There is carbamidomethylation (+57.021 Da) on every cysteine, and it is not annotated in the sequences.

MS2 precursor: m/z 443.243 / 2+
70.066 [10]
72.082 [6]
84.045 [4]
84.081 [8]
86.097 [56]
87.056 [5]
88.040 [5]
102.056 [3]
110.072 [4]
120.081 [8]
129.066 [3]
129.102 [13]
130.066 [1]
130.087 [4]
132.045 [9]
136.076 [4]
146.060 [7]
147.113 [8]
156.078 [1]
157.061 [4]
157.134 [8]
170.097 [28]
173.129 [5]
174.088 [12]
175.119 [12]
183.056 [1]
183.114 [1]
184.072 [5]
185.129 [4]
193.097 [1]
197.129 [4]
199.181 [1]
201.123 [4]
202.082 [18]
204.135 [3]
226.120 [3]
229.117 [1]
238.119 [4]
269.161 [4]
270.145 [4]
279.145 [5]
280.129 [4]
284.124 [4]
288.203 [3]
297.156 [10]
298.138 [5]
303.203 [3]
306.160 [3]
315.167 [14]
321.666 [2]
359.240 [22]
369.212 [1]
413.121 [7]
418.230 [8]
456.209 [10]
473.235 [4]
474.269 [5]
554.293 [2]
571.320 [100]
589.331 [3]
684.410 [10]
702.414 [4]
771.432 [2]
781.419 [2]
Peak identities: 70.066 is immonium P, 86.097 is immonium L/I, 87.056 is a(1), 88.040 is immonium D, 157.134 is internal-AI-CO, 173.129 is internal-SL-CO, 174.088 is a(2), 175.119 is y(1), 183.114 is internal-SL-H2O, 184.072 is b(2)-H2O, 185.129 is internal-AI, 201.123 is internal-SL, 202.082 is b(2), 284.124 is internal-PDA, 288.203 is y(2), 297.156 is b(3)-H2O, 298.138 is b(3)-NH3, 315.167 is b(3), 359.240 is y(3), 474.269 is y(4), 554.293 is y(5)-NH3, 571.320 is y(5), 684.410 is y(6), 771.432 is y(7)
Peptide call: NSLPDAIR (0.99)
Molecular formula: C37H64N12O13
Monoisotopic mass: 884.4716 Da
Share of listed intensity explained: 62%
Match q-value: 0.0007
Protein: Eukaryotic translation initiation factor 6 (TIF6, A0A2J8C5M1)
Position in protein: 86-93
Taxon: Verticillium dahliae
Neutral mass: 884.471 Da
Residues whose order the peaks leave open: none

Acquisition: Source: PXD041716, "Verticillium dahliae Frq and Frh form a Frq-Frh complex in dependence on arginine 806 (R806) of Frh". The sample analysed here came from Verticillium dahliae JR2. The study tests whether the clock proteins Frq and Frh of the plant pathogenic fungus Verticillium dahliae form a complex, and whether this depends on arginine 806 of Frh. GFP pull-downs from strains expressing Frh-GFP or Frh(R806H)-GFP were compared with a wild-type control carrying free GFP, in three biological replicates. Digestion enzyme: trypsin. Note that the instrument was Q Exactive HF. Fragment m/z values are singly charged equivalents where a charge could be assigned, and as recorded otherwise.